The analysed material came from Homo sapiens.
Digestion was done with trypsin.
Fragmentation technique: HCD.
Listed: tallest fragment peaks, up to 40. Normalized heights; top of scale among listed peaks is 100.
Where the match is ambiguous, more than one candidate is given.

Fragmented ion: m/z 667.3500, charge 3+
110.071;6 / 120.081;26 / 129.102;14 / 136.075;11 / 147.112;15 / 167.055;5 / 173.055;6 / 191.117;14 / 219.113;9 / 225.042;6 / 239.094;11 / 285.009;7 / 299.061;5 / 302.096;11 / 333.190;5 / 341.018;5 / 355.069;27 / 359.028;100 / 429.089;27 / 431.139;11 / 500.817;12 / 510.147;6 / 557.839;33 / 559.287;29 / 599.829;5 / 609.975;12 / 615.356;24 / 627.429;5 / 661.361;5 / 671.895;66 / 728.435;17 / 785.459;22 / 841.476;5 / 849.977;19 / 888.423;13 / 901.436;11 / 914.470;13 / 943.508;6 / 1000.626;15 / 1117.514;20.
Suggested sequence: N[Deamidated]GEENIIDNPYLRPVKK [90%]
Calculated monoisotopic mass: 1999.0375 Da | Cleavages seen: 10 of 16 | Protein: Transcription initiation factor TFIID subunit 8 (TAF8, Q7Z7C8) | Residues: 284-300 | Taxon: Homo sapiens | Measured neutral mass: 1999.028 Da | Residues the ladder does not order: N1-G2, P10-L12, R13-K16
What each peak is:
110.071;6 <n/a> / 120.081;26 <n/a> / 129.102;14 <y1-H2O> / 136.075;11 <Imm-Y> / 147.112;15 <y1> / 167.055;5 <n/a> / 173.055;6 <b2> / 191.117;14 <n/a> / 219.113;9 <n/a> / 225.042;6 <n/a> / 239.094;11 <n/a> / 285.009;7 <n/a> / 299.061;5 <n/a> / 302.096;11 <b3> / 333.190;5 <n/a> / 341.018;5 <n/a> / 355.069;27 <n/a> / 359.028;100 <n/a> / 429.089;27 <n/a> / 431.139;11 <b4> / 500.817;12 <y8(2+)> / 510.147;6 <n/a> / 557.839;33 <y9(2+)> / 559.287;29 <n/a> / 599.829;5 <n/a> / 609.975;12 <n/a> / 615.356;24 <y10(2+)> / 627.429;5 <y5> / 661.361;5 <n/a> / 671.895;66 <y11(2+)> / 728.435;17 <y12(2+)> / 785.459;22 <y13(2+)> / 841.476;5 <n/a> / 849.977;19 <y14(2+)> / 888.423;13 <n/a> / 901.436;11 <n/a> / 914.470;13 <n/a> / 943.508;6 <n/a> / 1000.626;15 <y8> / 1117.514;20 <n/a>.